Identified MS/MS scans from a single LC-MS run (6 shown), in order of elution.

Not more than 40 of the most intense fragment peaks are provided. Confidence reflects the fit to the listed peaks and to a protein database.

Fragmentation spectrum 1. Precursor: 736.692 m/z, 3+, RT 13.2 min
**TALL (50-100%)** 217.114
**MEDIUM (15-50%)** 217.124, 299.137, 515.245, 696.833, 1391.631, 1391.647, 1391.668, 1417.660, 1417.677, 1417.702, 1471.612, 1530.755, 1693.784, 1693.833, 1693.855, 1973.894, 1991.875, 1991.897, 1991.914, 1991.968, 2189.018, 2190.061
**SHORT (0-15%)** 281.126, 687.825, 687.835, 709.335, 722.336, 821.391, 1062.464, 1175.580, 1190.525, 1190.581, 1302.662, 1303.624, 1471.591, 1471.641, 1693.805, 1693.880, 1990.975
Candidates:
1) VQKGEYRTNPEDIYPSNPT [0.90]
Modifications: none; Elemental formula: C96H146N26O34; Monoisotopic mass: 2207.0495 Da; Share of listed intensity explained: 32%
Peaks accounted for: 217.114 [y2], 515.245 [y5], 1302.662 [b11], 1417.677 [b12], 709.335 [b12(2+)], 1530.755 [b13], 1693.805 [b14], 1991.968 [b17], 1973.894 [b17-18], 281.126 [int PSN-18], 299.137 [int PSN]

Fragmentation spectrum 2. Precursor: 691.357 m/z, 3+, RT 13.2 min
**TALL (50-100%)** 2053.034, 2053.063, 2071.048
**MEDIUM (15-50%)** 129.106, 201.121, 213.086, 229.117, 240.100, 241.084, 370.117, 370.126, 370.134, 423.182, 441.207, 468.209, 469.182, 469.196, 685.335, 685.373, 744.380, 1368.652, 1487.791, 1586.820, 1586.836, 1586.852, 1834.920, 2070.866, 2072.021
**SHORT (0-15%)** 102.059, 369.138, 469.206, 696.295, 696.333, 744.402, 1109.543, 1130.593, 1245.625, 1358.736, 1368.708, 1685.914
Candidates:
1) QEEVVEIDGKQVQQKDVT [0.90]
Modifications: none; Elemental formula: C87H146N24O34; Monoisotopic mass: 2071.0433 Da; Share of listed intensity explained: 40%
Peaks accounted for: 1130.593 [y10], 1245.625 [y11], 1358.736 [y12], 1487.791 [y13], 744.380 [y13(2+)], 1586.836 [y14], 1685.914 [y15], 102.059 [y1-18], 201.121 [y2-18], 240.100 [b2-18], 241.084 [b2-17], 369.138 [b3-18], 370.126 [b3-17], 468.209 [b4-18], 469.196 [b4-17], 696.333 [b6-18], 1109.543 [b10-18], 685.335 [precursor-18(3+)], 2072.021 [precursor], 469.206 [b4-18+i]

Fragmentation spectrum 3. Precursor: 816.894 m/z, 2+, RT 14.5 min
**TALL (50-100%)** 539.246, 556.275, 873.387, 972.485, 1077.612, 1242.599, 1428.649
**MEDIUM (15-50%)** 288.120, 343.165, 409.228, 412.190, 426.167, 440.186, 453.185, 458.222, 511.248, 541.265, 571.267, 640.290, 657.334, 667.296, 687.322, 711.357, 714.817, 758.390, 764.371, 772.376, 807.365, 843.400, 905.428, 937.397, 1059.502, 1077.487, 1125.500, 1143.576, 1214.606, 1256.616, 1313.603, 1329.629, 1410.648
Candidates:
1) GDLGNVTADKDGVADVS [0.99]
Modifications: none; Elemental formula: C66H109N19O29; Monoisotopic mass: 1631.7639 Da; Share of listed intensity explained: 55%
Peaks accounted for: 905.428 [y9], 1077.487 [y11], 539.246 [y11(2+)], 343.165 [b4], 556.275 [b6], 657.334 [b7], 843.400 [b9], 1242.599 [b13], 1313.603 [b14], 1428.649 [b15], 714.817 [b15(2+)], 764.371 [b16(2+)], 772.376 [y8-18], 1059.502 [y11-18], 1329.629 [y14-18], 440.186 [b5-17], 640.290 [b7-17], 711.357 [b8-17], 1125.500 [b12-18], 1410.648 [b15-18], 1214.606 [a13], 288.120 [int TAD]

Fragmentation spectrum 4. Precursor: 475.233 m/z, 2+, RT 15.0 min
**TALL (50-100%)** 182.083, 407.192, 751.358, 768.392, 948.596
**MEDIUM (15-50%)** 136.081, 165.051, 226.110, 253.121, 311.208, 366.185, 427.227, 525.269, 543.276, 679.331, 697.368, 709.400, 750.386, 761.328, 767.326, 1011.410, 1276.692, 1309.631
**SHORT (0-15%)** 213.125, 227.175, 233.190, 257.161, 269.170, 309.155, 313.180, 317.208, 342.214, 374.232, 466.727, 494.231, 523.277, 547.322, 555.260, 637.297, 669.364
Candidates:
1) ILDNSPGAY [0.99]
Modifications: none; Elemental formula: C42H64N10O15; Monoisotopic mass: 948.4553 Da; Share of listed intensity explained: 52%
Peaks accounted for: 182.083 [y1], 253.121 [y2], 407.192 [y4], 494.231 [y5], 227.175 [b2], 342.214 [b3], 543.276 [b5], 697.368 [b7], 768.392 [b8], 525.269 [b5-18], 679.331 [b7-18], 750.386 [b8-18], 751.358 [b8-17], 669.364 [a7], 466.727 [precursor-17(2+)]

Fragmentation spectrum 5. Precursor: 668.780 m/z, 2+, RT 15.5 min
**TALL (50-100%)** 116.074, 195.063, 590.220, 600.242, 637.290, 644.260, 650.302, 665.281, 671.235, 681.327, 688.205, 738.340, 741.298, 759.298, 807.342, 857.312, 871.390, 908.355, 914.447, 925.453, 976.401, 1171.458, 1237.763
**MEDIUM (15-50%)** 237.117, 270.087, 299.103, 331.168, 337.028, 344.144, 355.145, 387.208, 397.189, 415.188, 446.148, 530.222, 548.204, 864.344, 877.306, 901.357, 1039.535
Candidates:
1) DDIAYSEDNPTP [0.90]
Modifications: none; Elemental formula: C56H81N13O25; Monoisotopic mass: 1335.5467 Da; Share of listed intensity explained: 23%
Peaks accounted for: 116.074 [y1], 759.298 [y7], 344.144 [b3], 415.188 [b4], 665.281 [b6], 741.298 [y7-18], 976.401 [y9-17], 637.290 [a6]

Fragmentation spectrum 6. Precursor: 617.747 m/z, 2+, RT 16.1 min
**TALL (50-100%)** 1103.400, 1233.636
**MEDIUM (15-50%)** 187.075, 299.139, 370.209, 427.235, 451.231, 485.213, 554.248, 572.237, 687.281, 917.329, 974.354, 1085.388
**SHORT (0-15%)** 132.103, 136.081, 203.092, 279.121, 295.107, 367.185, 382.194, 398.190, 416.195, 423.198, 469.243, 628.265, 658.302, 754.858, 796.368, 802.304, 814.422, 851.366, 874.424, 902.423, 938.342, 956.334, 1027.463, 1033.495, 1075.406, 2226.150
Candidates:
1) SPGGVACDDDGEL [0.98]
Modifications: none; Elemental formula: C48H75N13O23S; Monoisotopic mass: 1233.4819 Da; Share of listed intensity explained: 58%
Peaks accounted for: 132.103 [y1], 299.139 [b4], 469.243 [b6], 572.237 [b7], 687.281 [b8], 802.304 [b9], 917.329 [b10], 974.354 [b11], 1103.400 [b12], 451.231 [b6-18], 554.248 [b7-18], 956.334 [b11-18], 1085.388 [b12-18], 1075.406 [a12], 187.075 [int GE], 485.213 [int PGGVAC]

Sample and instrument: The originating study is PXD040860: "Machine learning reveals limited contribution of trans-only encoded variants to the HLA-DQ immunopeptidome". Sample origin: Homo sapiens. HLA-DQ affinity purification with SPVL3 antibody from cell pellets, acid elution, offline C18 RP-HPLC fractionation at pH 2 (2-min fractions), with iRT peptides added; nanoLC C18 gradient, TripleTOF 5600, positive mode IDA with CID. Experimental condition: run type: fraction series; strain: IHW09023; material: HLA-homozygous B lymphoblastoid cells; medium: RPMI with 15% fetal bovine serum and sodium pyruvate; extract: HLA-DQ-bound peptides (SPVL3 antibody affinity eluate); fraction: RP-HPLC fraction 18. Digestion protocol: none (no protease). Data were collected on TripleTOF 5600.